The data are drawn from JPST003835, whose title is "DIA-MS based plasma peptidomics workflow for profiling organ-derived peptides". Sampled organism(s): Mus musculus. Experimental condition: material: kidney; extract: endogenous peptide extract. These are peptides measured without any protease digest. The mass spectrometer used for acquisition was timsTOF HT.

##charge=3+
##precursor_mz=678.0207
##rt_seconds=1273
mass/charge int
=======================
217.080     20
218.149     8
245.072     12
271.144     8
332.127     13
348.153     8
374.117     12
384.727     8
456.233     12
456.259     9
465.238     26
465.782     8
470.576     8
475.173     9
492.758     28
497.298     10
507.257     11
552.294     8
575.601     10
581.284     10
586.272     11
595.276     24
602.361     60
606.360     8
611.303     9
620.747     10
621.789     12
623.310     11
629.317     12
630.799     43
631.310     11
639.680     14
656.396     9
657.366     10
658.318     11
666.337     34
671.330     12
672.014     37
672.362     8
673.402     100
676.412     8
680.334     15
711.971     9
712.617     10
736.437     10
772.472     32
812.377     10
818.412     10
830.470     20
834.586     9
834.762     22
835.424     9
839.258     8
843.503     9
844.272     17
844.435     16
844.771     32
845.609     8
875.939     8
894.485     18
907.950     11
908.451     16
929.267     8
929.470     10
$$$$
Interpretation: DEETVRKAMEAVAAQGKAK
Confidence: confident, 99%
Monoisotopic mass: 2031.0419 Da | Precursor error: -0.8 ppm | Backbone bonds with an ion: 10 of 18 | Species: Mus musculus | Measured neutral mass: 2031.040 Da
Interpreted peaks: a2 = 217.080 | y2 = 218.149 | b2 = 245.072 | internal-AME = 332.127 | b3 = 374.117 | b8-H2O++ = 456.233 | b8++ = 465.238 | b4 = 475.173 | y11++ = 552.294 | b10-H2O++ = 586.272 | b10++ = 595.276 | y6 = 602.361 | b11-H2O++ = 621.789 | b11++ = 630.799 | y18+++ = 639.680 | b12-H2O++ = 671.330 | prec-H2O+++ = 672.014 | y7 = 673.402 | b12++ = 680.334 | y8 = 772.472 | y9 = 843.503 | y17++ = 894.485 | b17++ = 907.950 | b17++ iso1 = 908.451 | b8 = 929.470